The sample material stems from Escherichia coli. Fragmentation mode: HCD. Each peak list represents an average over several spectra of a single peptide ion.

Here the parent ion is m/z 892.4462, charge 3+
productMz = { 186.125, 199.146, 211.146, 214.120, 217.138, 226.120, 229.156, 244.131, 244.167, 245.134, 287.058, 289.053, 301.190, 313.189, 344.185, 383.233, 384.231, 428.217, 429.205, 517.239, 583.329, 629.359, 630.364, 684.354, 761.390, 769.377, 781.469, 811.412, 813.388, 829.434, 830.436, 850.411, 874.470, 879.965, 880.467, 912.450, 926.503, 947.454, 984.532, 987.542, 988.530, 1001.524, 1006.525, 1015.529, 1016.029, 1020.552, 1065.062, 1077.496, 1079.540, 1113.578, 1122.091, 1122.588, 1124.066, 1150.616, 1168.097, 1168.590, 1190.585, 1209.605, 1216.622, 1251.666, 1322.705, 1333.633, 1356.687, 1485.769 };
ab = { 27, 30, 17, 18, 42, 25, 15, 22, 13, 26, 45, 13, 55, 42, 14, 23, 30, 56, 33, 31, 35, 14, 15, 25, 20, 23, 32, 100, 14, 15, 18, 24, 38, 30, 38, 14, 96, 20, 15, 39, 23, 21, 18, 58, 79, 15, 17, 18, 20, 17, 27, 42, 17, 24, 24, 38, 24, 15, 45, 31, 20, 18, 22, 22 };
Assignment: KDPPFDTEFIYATYILERAEEK (secure, 99%)
Mods: none; Chemical formula: C124H183N27O39; Intensity explained: 30%; Bond coverage: 10 of 21
Peak annotations:
y6	761.390
y7 +L	874.470
y8 +I	987.542
y9 +Y	1150.616
y10 +T	1251.666
y11 +A	1322.705
y12 +Y	1485.769
y19(2+)	1168.097
y20(2+) +P	1216.622
y20(3+)	811.412
b2 +KD	244.131
b9	1077.496
b10 +I	1190.585
b2-H2O	226.120
a3	313.189
y8 isotope	988.530
y19(2+) isotope	1168.590